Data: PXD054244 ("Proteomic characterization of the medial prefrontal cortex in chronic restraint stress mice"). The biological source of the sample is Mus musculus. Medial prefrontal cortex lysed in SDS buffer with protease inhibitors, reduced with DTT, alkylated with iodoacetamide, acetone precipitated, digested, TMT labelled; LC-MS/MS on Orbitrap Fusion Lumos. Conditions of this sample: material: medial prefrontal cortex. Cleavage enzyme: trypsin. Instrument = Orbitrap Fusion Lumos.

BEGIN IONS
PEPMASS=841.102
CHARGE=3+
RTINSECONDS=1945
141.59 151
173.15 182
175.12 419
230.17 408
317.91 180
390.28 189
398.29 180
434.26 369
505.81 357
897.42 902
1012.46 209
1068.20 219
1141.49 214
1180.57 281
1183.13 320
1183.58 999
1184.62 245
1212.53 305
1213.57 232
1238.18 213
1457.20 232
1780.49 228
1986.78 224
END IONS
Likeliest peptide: [TMTpro]-EK[TMTpro]GSVAEAEDC[Carbamidomethyl]YNTALR [90%]
Chemical formula: C94[13C]14H175N25[15N]4O37S
Calculated mass: 2520.2775 Da
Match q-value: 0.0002
From protein: UDP-N-acetylglucosamine--peptide N-acetylglucosaminyltransferase 110 kDa subunit (Ogt, Q8CGY8)
Position in protein: 305-321
Taxon: Mus musculus
Residues whose order the peaks leave open: K2-S4, V5-E7, C11-L16
Annotation:
mz,ion
175.12,y1
897.42,y7
1012.46,y8
1141.49,y9
1212.53,y10
434.26,b1
505.81,b4++